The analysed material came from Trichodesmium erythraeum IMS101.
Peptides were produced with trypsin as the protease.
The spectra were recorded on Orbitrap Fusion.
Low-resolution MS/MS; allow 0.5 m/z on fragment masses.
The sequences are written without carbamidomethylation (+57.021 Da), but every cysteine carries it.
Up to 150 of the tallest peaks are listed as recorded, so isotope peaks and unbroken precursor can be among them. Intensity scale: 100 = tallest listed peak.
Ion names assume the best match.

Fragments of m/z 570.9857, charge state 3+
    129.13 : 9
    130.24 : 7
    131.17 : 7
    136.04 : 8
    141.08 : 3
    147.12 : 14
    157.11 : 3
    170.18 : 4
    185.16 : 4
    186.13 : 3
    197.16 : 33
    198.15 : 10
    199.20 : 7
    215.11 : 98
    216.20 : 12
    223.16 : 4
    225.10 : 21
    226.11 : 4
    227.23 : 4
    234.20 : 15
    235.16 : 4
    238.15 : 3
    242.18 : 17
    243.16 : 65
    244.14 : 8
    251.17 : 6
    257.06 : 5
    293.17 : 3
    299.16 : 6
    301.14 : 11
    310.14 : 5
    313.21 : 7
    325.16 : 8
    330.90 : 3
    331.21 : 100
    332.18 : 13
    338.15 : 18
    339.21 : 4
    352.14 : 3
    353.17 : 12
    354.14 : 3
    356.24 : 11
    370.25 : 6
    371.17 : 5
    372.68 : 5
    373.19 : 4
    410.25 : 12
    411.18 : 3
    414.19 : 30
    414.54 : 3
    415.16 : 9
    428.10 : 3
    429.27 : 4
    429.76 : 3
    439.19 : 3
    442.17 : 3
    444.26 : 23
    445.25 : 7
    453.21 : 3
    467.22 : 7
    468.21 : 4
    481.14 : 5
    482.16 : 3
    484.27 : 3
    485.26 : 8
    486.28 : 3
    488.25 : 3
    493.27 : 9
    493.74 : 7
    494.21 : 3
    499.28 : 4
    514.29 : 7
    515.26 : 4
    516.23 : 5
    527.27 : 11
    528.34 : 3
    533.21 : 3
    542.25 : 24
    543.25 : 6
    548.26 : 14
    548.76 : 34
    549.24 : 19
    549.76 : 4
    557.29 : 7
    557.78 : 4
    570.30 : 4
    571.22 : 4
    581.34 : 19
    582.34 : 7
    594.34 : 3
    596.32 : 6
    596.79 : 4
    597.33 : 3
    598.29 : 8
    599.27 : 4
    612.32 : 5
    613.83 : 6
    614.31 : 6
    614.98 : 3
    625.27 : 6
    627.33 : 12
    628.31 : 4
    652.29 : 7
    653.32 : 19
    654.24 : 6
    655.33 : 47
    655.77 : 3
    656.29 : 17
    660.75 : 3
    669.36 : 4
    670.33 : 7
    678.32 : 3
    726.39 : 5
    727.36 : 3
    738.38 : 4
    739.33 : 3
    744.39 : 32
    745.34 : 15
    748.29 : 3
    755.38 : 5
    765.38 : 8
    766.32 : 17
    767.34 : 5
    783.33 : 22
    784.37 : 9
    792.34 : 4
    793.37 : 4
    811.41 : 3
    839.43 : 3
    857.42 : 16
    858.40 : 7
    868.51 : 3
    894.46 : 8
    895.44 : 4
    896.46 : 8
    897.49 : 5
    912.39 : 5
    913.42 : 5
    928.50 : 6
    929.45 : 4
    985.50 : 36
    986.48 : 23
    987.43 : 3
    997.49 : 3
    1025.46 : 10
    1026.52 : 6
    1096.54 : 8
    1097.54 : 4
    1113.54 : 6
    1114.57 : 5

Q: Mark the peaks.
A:
147.12: y1
234.20: y2
331.21: y3
444.26: y4
581.34: y5
744.39: y6
857.42: y7
928.50: y8
985.50: y9
493.27: y9++
243.16: b2
356.24: b3
485.26: b4
598.29: b5
129.13: y1-H2O
313.21: y3-H2O
548.26: y10-H2O++
225.10: b2-H2O
338.15: b3-H2O
215.11: a2
783.33: b7 or b14++
136.04: imm. Y
445.25: y4 13C
486.28: b4 13C
582.34: y5 13C
745.34: y6 13C
858.40: y7 13C
929.45: y8 13C
986.48: y9 13C

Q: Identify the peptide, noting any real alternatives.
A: ELLELQGAIYHIPSK
Confidence: 99%
Competing matches: nothing close

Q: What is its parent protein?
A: Daunorubicin resistance ABC transporter ATPase subunit (Tery_4160, Q10X58), residues 96 to 110.

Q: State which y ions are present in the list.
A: y1, y2, y3, y4, y5, y6, y7, y8 and y9.